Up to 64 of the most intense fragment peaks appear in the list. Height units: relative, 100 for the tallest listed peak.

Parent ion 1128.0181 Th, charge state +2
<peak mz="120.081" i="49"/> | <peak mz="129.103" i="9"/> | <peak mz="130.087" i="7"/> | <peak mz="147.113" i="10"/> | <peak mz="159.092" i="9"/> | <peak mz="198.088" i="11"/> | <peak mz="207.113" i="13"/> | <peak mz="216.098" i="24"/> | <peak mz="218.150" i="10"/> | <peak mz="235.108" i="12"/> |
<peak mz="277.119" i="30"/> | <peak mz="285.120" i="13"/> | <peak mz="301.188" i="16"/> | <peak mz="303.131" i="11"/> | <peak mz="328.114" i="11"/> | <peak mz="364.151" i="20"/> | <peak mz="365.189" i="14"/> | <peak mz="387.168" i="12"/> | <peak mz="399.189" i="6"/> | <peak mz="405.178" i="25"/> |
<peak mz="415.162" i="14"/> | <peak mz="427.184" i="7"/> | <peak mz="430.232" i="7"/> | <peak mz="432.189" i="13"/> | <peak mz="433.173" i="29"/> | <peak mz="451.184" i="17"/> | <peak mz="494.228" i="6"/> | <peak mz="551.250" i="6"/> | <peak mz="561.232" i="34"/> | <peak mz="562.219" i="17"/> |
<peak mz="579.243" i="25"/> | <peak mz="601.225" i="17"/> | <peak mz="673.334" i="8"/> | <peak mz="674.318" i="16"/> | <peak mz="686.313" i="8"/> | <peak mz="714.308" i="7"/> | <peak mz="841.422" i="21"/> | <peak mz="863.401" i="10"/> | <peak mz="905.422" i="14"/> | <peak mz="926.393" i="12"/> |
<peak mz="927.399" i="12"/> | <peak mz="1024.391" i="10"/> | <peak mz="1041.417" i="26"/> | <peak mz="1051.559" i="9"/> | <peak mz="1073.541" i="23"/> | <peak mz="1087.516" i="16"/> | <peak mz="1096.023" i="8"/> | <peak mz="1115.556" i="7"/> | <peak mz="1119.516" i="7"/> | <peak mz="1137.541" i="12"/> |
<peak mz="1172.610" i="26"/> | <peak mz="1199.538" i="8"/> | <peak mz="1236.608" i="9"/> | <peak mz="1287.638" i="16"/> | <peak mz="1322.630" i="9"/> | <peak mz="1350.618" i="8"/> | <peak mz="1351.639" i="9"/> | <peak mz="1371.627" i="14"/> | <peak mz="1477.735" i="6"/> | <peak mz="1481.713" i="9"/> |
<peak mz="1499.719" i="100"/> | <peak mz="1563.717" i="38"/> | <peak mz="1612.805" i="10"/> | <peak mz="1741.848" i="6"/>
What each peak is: y1 +K 147.113 | y2 +A 218.150 | y3 +M[Oxidation] 365.189 | y4 +E 494.228 | y8 905.422 | y10 +PL 1115.556 | y12 +D[Cation:Na]V 1351.639 | y14 +PD 1563.717 | b2 +QS 216.098 | b3 +S 303.131 | b5 +FE 579.243 | b9 1041.417 | b12 +VPL 1350.618 | y1-H2O 129.103 | y1-NH3 130.087 | y3-CH4SO 301.188 | y4-CH4SO 430.232 | y6-CH4SO 673.334 | y8-CH4SO 841.422 | y10-CH4SO 1051.559 | y12-CH4SO 1287.638 | y14-CH4SO 1499.719 | y15-CH4SO 1612.805 | y16-CH4SO 1741.848 | b2-H2O 198.088 | b3-H2O 285.120 | b4-H2O 432.189 | b4-NH3 433.173 | b5-H2O 561.232 | b5-NH3 562.219 | b6-H2O 674.318 | b9-NH3 1024.391 | a5 551.250 | a12 1322.630 | parent-CH4SO++ 1096.023 | parent-NH3++ 1119.516 | internal-SF-CO 207.113 | internal-SF 235.108 | internal-FE 277.119 | internal-SFE 364.151 | internal-SSFE 451.184 | Imm-F 120.081 | Imm-W 159.092
Top hit: QSSFEIPDDVPLPAGWEM[Oxidation]AK plus a sodium ion in place of a proton (+21.982 Da), site not determined
P(correct): 0.90
Measured neutral mass: 2254.022 Da

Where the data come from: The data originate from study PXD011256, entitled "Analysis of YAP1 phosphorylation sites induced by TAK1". Derived from Homo sapiens. The sample: strain: HEK293T; material: cells; genotype: Flag-YAP with HA-TAK1 kinase-dead overexpression; extract: anti-Flag immunoprecipitate (YAP). Proteins were cut into peptides with trypsin. Data were collected with HCD fragmentation on LTQ Orbitrap Elite.